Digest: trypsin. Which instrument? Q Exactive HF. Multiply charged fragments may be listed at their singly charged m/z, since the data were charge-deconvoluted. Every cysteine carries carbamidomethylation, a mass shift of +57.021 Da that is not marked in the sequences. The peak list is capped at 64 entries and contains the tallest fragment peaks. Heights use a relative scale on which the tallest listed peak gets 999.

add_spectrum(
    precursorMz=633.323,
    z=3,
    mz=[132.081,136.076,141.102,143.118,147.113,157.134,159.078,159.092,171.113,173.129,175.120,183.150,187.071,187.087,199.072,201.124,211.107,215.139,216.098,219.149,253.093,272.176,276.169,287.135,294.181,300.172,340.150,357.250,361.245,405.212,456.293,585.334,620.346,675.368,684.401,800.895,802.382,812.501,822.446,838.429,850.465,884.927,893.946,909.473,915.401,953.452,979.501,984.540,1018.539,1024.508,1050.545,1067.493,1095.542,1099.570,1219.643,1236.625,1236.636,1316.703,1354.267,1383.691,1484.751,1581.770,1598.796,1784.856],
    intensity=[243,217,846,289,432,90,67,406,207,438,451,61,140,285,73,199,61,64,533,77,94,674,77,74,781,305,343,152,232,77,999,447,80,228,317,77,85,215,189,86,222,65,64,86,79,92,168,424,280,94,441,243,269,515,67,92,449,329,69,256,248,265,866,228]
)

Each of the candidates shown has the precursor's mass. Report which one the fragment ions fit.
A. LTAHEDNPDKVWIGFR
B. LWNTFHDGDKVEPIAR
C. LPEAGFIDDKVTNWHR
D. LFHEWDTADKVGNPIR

LWNTFHDGDKVEPIAR, listed as B. Count of matched b and y ions: 3 for A, 13 for B, 2 for C and 2 for D.

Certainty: confident
Annotation: 159.092 W immonium, 175.120 y1, 216.098 int NT, 253.093 int HD, 272.176 a2, 300.172 b2, 456.293 y4, 585.334 y5, 684.401 y6, 812.501 y7, 984.540 y9, 1099.570 y10, 1236.636 y11, 1383.691 y12, 1484.751 y13, 1581.770 y14-NH3, 1598.796 y14, 1784.856 y15